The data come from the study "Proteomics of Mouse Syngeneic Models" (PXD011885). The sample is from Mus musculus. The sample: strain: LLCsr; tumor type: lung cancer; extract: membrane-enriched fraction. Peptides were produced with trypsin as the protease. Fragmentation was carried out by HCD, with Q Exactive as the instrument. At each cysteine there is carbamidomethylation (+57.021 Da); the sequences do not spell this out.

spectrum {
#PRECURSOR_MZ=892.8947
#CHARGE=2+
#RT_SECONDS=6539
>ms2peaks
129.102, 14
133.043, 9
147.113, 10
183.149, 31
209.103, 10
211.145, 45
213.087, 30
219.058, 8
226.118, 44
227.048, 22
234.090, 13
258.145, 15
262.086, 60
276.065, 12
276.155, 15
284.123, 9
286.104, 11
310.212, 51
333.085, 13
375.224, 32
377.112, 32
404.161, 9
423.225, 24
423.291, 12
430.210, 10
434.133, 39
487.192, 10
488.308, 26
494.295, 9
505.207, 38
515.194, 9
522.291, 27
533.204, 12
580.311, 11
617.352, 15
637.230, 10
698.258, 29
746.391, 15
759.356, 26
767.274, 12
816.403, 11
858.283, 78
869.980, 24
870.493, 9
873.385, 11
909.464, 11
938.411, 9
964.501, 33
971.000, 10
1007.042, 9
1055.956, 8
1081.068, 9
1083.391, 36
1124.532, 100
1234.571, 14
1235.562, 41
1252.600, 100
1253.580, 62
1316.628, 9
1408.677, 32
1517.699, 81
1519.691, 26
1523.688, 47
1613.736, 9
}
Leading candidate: TCDGVQCAFEELVEK
Probability: 99%
Modified residues: only the fixed ones; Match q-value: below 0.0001; From protein: Ras-related protein Rab-18 (Rab18, P35293); Protein positions: 154-168; Taxon: Mus musculus; Precursor neutral mass: 1783.775 Da; Order not fixed by the main ion series: T1-C2, A8-F9
Annotation: y1-18 at 129.102, immonium C(cam) at 133.043, y1 at 147.113, a2 at 234.090, y2-18 at 258.145, b2 at 262.086, int CD at 276.065, y2 at 276.155, int CDG at 333.085, y3 at 375.224, b3 at 377.112, b4 at 434.133, y4 at 488.308, a5 at 505.207, b5-18 at 515.194, b5 at 533.204, y5 at 617.352, y6 at 746.391, y8 at 964.501, y9 at 1124.532, y10-18 at 1234.571, y10-17 at 1235.562, y10 at 1252.600, y12 at 1408.677, y13 at 1523.688